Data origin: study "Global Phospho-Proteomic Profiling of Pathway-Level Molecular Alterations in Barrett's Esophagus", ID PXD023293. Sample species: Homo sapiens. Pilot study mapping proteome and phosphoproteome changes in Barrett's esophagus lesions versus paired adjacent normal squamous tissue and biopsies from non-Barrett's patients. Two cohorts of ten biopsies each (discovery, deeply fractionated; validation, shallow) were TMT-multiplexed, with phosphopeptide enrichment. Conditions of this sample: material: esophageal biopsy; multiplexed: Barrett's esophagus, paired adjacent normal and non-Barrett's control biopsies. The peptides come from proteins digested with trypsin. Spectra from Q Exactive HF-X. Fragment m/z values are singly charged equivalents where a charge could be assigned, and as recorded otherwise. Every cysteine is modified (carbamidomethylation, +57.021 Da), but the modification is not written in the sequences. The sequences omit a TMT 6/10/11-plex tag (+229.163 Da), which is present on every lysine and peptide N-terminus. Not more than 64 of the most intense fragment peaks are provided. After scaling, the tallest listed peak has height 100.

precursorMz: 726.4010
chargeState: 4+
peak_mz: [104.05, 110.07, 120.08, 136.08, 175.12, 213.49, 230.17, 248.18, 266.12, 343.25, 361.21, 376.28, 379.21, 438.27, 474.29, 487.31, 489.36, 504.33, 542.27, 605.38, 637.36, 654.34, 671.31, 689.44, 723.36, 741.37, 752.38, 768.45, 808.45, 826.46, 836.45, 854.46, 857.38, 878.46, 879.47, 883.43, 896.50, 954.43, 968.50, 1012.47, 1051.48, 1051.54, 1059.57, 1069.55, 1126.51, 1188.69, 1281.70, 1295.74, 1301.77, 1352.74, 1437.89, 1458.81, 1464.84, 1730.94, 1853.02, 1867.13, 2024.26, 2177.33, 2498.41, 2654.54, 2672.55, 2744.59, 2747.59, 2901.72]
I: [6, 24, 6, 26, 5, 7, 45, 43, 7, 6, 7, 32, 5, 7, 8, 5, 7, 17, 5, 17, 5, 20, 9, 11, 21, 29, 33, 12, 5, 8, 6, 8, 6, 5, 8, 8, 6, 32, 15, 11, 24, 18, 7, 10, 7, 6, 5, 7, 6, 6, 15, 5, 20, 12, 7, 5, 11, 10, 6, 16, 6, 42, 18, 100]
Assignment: AHTDSLNTLVALHQLYQYTQK (99%)
Modifications: only the fixed ones
Elemental formula: C125[13C]8H210N32[15N]2O38
Explained intensity: 41%
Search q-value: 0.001
Taxon: Homo sapiens
Order taken from the database: A1-H2, T3-D4, L9-V10, L12-Q14
Labelled peaks:
imm. H: 110.07
imm. Y: 136.08
intact tag: 230.17
y1: 376.28
int(LHQ): 379.21
b2: 438.27
y2-NH3: 487.31
y2: 504.33
int(HQLY): 542.27
y3: 605.38
b4: 654.34
b5-H2O: 723.36
b5: 741.37
y4: 768.45
a6: 826.46
b6-H2O: 836.45
b6: 854.46
y5-NH3: 879.47
y5: 896.50
b7: 968.50
b8-H2O: 1051.54
y6: 1059.57
b8: 1069.55
b10: 1281.70
b11: 1352.74
b14: 1730.94